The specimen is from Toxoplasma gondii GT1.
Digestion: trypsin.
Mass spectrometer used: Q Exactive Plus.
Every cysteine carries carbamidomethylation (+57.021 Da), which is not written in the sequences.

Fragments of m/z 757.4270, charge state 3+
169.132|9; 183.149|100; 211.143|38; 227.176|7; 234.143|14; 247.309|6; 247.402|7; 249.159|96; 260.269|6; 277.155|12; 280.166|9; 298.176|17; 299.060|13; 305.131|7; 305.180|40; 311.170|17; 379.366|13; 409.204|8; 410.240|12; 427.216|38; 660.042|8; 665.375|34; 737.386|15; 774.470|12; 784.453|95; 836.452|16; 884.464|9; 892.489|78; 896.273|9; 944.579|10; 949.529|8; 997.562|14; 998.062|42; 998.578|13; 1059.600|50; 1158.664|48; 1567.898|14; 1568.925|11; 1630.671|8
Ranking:
  YLPLSEPVNVVDAVDKLIASK [0.90]
Modifications: none
Formula: C104H172N24O32
Precursor error: +1.0 ppm
Intensity explained: 78%
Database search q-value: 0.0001
Source protein: Rhoptry neck protein RON3 (TGGT1_223920, S7UWM8)
Residues whose order the peaks leave open: Y1-L2, P3-L4, S5-E6, P7-V10, A13-V14, D15-I18, S20-K21
Ion assignments:
int LP-CO 183.15
int LP 211.14
int LI 227.18
y2 234.14
a2 249.16
b2 277.16
int PLS-H2O 280.17
int PLS 298.18
y3 305.18
int PVN 311.17
int PVNV 410.24
int PLSE 427.22
y19(3+) 665.38
y7 774.47
y15(2+) 784.45
y17(2+) 892.49
y9 944.58
y19(2+) 997.56
y10 1059.60
y11 1158.66
y15 1567.90